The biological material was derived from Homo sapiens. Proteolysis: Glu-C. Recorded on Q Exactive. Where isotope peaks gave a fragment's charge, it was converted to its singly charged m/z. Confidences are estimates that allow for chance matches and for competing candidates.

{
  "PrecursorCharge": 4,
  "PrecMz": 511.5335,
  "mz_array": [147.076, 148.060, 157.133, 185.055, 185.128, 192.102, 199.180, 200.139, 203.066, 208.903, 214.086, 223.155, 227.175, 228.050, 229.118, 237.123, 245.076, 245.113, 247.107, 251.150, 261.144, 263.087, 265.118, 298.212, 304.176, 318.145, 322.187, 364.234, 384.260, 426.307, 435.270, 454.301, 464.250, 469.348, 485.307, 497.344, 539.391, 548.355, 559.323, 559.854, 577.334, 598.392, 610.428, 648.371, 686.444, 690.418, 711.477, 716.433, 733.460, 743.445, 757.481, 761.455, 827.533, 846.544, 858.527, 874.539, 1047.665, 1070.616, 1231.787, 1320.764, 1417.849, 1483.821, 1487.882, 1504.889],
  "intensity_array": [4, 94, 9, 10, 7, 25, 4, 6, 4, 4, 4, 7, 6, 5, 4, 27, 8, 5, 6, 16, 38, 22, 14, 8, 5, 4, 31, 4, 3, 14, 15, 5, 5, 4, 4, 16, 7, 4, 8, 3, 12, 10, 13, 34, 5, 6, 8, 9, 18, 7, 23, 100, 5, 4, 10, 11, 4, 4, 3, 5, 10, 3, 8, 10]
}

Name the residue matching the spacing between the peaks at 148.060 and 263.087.
The gap comes to 115.027. The residue that fits is aspartate (D), residue mass 115.027.

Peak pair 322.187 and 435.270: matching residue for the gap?
A difference of 113.083 is observed; it matches leucine or isoleucine (L/I), residue mass 113.084.

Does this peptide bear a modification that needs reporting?
No.

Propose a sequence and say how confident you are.
AIHIIKKLGGSLADSYLDE
ID confidence: secure

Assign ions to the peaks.
148.060 y1, 322.187 b3, 263.087 y2, 435.270 b4, 1417.849 b14, 1504.889 b15, 157.133 a2, 245.076 y2-H2O, 185.128 b2, 304.176 b3-H2O, 364.234 IHI internal, 548.355 b5, 559.854 b11²⁺, 1231.787 b12

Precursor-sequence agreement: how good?
0.0 ppm, based on a calculated m/z of 511.5335.